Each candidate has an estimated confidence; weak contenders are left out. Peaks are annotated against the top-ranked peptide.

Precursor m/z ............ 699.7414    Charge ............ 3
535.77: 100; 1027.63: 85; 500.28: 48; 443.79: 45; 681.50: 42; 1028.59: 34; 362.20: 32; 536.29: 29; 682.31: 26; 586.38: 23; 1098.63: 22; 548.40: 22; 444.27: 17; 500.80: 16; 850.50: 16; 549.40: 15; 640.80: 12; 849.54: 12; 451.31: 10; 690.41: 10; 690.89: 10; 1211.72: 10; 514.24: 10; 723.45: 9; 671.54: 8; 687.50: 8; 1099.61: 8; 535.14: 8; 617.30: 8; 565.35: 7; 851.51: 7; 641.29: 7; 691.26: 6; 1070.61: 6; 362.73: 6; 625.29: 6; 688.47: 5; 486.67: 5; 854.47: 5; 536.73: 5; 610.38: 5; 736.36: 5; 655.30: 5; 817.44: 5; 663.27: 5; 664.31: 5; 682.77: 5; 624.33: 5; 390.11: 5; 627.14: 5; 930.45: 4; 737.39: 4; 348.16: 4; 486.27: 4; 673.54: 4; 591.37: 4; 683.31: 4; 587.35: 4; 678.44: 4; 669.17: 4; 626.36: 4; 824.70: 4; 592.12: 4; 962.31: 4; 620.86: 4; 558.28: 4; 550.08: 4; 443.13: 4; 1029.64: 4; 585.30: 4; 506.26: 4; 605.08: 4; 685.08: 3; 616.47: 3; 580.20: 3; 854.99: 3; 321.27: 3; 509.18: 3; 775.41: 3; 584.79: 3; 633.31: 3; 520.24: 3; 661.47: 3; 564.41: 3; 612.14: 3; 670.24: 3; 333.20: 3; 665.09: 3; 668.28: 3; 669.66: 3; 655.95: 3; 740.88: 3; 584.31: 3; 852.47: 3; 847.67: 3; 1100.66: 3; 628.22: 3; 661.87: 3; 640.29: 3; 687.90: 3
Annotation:
b4(2+) 362.20
b5(2+) 443.79
b6(2+) 500.28
y9(2+) 514.24
b7(2+) 535.77
b8(2+) 584.31
b3 586.38
b3 13C 587.35
y5 617.30
b9(2+) 640.80
y12(2+) 687.90
b4 723.45
y7 817.44
b13(2+) 854.47
y8 930.45
y9 1027.63
y9 13C 1028.59
b7 1070.61
y10 1098.63
y10 13C 1099.61
y11 1211.72
First choice: [TMTpro]-APLHYLAPLLSNLSQR, 0.99
Precursor mass error: -2.1 ppm; Bonds covered: 9 of 15; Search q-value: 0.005; Species: Homo sapiens; Observed mass: 2096.202 Da; Stretches of unproven order: A1-L3, L10-S11, N12-L13, S14-R16

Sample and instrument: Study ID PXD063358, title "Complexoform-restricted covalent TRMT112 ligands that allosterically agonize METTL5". Derived from Homo sapiens. Chemical proteomic (activity-based protein profiling) study of bicyclopyrrolidine acrylamide stereoprobes to find proteins they engage stereoselectively in human cancer cells, leading to a TRMT112 ligand that acts only in the METTL5 complex. These runs are fractions of one TMT multiplex from protein-directed ABPP in Ramos cells pretreated with non-alkyne competitors or DMSO and then with stereomatched alkyne probes. Sample details: strain: Ramos; material: cells; extract: streptavidin enrichment of probe-labelled proteins (protein-directed ABPP); method: TMT multiplex, MS3, Orbitrap; multiplexed conditions: DMSO or competitors FWG-1A, FWG-1B, FWG-2A, FWG-2B (50 µM, 3 h) followed by alkyne probes FWG-3A, FWG-3B, FWG-4A, FWG-4B (10 µM, 1 h); fraction: 03. Cleaved with trypsin. Note that fragmentation was by CID. MS2 resolution: low (0.5 m/z tolerance).